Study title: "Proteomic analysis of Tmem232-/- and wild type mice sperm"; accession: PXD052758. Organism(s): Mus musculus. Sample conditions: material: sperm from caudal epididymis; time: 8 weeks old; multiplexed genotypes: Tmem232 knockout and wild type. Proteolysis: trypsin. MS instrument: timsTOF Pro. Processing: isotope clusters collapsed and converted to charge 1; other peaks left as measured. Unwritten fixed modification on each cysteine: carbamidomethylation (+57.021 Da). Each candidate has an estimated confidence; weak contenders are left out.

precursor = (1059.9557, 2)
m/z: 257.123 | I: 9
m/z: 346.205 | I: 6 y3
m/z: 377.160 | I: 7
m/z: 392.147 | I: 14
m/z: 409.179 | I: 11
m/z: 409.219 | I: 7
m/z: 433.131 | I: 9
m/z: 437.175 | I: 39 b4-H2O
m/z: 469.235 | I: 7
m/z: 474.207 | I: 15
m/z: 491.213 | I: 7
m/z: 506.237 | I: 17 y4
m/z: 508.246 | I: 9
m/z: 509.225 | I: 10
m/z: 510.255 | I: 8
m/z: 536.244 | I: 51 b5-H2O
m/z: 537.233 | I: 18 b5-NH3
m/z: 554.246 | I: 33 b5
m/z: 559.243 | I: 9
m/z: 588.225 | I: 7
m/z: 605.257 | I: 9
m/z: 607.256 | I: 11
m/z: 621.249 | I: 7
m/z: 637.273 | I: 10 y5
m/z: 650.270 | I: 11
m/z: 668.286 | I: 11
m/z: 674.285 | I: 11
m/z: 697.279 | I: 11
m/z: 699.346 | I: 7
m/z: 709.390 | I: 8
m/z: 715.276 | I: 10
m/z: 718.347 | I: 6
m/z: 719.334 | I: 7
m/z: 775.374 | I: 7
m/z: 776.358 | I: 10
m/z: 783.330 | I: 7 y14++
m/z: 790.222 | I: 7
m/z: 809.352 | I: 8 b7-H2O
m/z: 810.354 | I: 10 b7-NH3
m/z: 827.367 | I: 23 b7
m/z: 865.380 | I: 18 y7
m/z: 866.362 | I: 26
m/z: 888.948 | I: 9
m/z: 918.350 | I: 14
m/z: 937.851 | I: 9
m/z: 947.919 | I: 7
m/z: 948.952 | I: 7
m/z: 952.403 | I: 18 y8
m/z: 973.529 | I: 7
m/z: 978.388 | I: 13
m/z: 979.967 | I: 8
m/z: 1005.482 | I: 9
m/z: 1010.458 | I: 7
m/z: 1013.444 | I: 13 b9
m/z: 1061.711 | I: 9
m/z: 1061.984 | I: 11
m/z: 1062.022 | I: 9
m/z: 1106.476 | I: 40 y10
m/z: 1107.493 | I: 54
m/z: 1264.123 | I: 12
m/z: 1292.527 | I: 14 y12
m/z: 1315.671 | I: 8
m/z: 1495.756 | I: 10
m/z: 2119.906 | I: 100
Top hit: EPNNVCLGEPGSPMMCQAK (fairly confident)
Modified residues: only the fixed ones; Chemical formula: C85H139N25O30S4; Calculated mass: 2117.9003 Da; Error: -1.6 ppm; Bond coverage: 8 of 18; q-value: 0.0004; Protein: Inactive serine protease 54 (Prss54, Q7M756); Position in protein: 201-219; Species: Mus musculus